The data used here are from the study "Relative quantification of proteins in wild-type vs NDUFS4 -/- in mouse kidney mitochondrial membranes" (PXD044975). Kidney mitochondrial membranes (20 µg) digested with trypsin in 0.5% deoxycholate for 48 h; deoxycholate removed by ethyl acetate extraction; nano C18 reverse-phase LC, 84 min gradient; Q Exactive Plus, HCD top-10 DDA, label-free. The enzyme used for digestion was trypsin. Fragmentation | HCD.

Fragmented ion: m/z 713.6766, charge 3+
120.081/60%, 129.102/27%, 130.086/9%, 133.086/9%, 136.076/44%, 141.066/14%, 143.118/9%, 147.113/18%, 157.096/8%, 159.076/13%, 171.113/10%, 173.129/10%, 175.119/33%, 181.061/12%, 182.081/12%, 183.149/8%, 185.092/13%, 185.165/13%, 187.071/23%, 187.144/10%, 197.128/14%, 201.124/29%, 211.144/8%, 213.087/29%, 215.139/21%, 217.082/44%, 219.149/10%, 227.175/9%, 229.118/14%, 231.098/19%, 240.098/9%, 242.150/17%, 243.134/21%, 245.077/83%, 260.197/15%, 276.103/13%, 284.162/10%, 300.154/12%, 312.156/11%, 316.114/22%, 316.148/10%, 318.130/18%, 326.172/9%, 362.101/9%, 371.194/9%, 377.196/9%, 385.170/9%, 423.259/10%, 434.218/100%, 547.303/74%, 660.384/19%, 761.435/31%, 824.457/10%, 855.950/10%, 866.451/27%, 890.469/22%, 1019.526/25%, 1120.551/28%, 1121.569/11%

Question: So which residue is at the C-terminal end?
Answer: R = arginine.

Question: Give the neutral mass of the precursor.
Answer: The m/z less the proton mass (1.00728), all multiplied by 3, is 2138.008 Da.

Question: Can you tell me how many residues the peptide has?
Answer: 20 residues in total.

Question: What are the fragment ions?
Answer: y1 (175.12); y3 (377.20); y4 (434.22); y5 (547.30); y6 (660.38); y7 (761.44); y8 (890.47); y9 (1019.53); y10 (1120.55); b2 (245.08); b3 (316.11); a2 (217.08); int. LG-CO (143.12); int. LG (171.11); int. SL-CO (173.13); int. IT-CO (187.14); int. IT-H2O (197.13); int. SL (201.12); int. TE-H2O (213.09); int. IT (215.14); int. IL (227.18); int. LD (229.12); int. TE (231.10); int. LGA (242.15); int. SLD (316.15)

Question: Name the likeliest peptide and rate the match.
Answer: DEATSSLDSITEETILGAMR (prob. 99%)

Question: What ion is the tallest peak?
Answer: The identity of the m/z 434.218 peak is y4: the last 4 residues (GAMR), charge 1+.

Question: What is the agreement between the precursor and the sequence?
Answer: The computed m/z is 713.6756; the error is therefore +1.4 ppm.

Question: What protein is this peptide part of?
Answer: Iron-sulfur clusters transporter ABCB7, mitochondrial (Abcb7, Q61102), residues 633 to 652.